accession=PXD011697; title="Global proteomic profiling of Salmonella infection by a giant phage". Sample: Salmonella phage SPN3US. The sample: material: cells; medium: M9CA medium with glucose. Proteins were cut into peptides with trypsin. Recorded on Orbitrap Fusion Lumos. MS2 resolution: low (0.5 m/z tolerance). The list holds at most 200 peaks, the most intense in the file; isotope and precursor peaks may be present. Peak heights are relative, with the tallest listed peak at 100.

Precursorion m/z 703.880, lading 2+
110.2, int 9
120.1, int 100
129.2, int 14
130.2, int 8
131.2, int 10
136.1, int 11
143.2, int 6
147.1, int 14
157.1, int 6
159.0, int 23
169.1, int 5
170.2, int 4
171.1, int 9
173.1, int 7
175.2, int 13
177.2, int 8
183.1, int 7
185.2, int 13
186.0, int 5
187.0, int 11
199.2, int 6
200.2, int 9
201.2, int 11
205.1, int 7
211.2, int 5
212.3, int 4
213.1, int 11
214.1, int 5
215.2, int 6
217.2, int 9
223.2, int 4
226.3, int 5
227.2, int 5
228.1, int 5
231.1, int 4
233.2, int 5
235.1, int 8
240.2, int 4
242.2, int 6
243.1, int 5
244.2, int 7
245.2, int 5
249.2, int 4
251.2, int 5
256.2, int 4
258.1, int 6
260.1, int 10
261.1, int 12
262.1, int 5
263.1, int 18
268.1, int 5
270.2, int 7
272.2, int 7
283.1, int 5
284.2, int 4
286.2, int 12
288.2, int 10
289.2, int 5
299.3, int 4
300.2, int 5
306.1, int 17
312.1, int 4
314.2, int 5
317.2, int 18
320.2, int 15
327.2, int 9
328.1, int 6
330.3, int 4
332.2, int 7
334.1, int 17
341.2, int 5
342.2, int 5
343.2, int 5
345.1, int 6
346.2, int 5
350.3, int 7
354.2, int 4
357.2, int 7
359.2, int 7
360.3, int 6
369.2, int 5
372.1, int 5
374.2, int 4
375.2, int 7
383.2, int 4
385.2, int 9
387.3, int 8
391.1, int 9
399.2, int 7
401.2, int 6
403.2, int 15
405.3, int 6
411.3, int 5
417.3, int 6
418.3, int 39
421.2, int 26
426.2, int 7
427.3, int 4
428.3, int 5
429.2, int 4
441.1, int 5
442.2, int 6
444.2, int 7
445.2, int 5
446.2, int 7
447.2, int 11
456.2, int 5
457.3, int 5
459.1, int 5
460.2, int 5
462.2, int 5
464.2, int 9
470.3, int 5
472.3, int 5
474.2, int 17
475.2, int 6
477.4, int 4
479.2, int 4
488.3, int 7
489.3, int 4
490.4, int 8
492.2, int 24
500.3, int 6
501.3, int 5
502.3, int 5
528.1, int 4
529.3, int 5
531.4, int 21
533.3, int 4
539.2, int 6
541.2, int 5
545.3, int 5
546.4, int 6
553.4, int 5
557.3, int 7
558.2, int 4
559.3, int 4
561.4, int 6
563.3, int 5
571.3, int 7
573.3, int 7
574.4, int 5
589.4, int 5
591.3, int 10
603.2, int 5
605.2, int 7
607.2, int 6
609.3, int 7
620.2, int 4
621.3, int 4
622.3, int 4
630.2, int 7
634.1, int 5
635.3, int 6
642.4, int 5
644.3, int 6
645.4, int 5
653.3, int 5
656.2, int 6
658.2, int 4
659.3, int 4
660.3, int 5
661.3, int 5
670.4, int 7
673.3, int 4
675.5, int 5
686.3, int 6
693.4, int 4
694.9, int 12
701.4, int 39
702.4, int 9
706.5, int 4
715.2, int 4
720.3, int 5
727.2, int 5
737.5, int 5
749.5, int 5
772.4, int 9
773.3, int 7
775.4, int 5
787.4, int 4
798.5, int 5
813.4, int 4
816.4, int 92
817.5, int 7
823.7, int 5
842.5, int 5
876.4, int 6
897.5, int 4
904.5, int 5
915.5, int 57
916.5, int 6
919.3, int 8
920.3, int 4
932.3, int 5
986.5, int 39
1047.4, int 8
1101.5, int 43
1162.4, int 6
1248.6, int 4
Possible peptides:
  TGFDAVDGLITGLK	99%
PTMs: none; Theoretical neutral mass: 1405.7453 Da; Matched intensity: 40%; Bond coverage: 11 of 13; Protein match: Uncharacterized protein (SPN3US_0238, G5DEY1); Species: Salmonella phage; Measured neutral mass: 1405.745 Da
Fragment assignments:
120.1: F immonium
147.1: y1
159.0: b2
260.1: y2
288.2: b3-H2O
306.1: b3
317.2: y3
401.2: y4-NH3
403.2: b4-H2O
418.3: y4
421.2: b4
464.2: a5
474.2: b5-H2O
475.2: b5-H2O+i
492.2: b5
531.4: y5
573.3: b6-H2O
591.3: b6
694.9: precursor-H2O²⁺
701.4: y7
702.4: y7+i
798.5: y8-H2O
816.4: y8
817.5: y8+i
876.4: b9
897.5: y9-H2O
915.5: y9
916.5: y9+i
986.5: y10
1101.5: y11
1248.6: y12